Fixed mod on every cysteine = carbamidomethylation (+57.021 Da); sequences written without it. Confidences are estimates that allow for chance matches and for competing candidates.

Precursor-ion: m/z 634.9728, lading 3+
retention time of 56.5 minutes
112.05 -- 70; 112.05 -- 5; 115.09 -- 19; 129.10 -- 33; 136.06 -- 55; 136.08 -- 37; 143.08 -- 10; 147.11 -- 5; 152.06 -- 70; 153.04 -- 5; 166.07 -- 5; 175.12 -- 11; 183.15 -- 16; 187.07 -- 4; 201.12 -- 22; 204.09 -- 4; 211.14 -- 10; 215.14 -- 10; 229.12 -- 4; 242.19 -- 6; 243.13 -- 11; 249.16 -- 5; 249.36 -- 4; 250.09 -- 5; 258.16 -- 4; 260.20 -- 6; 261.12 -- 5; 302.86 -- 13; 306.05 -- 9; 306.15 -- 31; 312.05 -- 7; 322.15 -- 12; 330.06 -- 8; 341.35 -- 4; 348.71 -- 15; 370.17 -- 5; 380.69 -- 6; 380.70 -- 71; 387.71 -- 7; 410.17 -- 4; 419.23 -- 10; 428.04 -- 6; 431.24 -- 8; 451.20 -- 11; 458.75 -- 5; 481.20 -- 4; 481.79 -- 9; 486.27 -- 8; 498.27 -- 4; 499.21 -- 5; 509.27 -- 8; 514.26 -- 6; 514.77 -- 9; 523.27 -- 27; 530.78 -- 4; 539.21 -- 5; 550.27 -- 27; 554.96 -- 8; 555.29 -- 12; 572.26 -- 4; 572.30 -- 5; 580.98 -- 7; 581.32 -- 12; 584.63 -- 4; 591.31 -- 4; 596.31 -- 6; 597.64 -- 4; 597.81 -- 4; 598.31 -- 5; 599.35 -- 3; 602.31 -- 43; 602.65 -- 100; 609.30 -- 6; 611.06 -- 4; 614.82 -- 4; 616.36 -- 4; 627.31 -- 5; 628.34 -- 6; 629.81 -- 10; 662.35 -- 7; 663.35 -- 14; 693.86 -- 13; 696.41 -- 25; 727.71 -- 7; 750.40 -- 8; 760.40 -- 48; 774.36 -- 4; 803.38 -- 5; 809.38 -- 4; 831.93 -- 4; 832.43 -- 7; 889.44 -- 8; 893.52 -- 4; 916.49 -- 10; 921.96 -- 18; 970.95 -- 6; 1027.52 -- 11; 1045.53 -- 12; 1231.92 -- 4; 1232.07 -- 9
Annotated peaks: 175.12 = y1 | 322.15 = y2 | 451.20 = y3 | 550.27 = y4 | 663.35 = y5 | 760.40 = y6 | 380.70 = y6²⁺ | 889.44 = y7 | 509.27 = y8²⁺ | 143.08 = b2 | 306.15 = b3 | 419.23 = b4 | 662.35 = b6 | 572.26 = b10²⁺ | 258.16 = y2-CH4SO | 486.27 = y4-CH4SO | 599.35 = y5-CH4SO | 696.41 = y6-CH4SO | 348.71 = y6-CH4SO²⁺ | 572.30 = y10-H3PO4²⁺ | 629.81 = y11-H3PO4²⁺ | 693.86 = y12-H3PO4²⁺ | 750.40 = y13-H3PO4²⁺ | 831.93 = y14-H3PO4²⁺ | 916.49 = b9-H3PO4 | 458.75 = b9-H3PO4²⁺ | 1045.53 = b10-H3PO4 | 523.27 = b10-H3PO4²⁺ | 628.34 = b12-H3PO4²⁺ | 115.09 = a2 | 602.31 = precursor-H3PO4³⁺ | 136.08 = imm(Y) | 832.43 = y14-H3PO4²⁺ 13C
Candidates, best first:
  AAYLKDGS(ph)KEPIVEM(ox)R (very strong, 99%)
Modifications: phosphorylation on S8 and oxidation on M15 | Molecular formula: C79H132N21O29PS | Calculated monoisotopic mass: 1901.8958 Da | Share of listed intensity explained: 42% | Bond coverage: 12 of 15 | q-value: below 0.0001 | From protein: Neural cell adhesion molecule 2 (NCAM2, O15394) | Protein's organism: Homo sapiens | Order not fixed by the main ion series: K5-D6, G7-S8

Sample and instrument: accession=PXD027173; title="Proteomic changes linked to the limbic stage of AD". Origin (species): Homo sapiens. Recorded for this sample: material: brain tissue, entorhinal cortex; clinical group: Alzheimer's disease (Braak stage III-IV); extract: Fe(III)-IMAC phosphopeptide enrichment. The proteins had been digested by trypsin. Mass spectrometer Q Exactive HF, fragmentation HCD.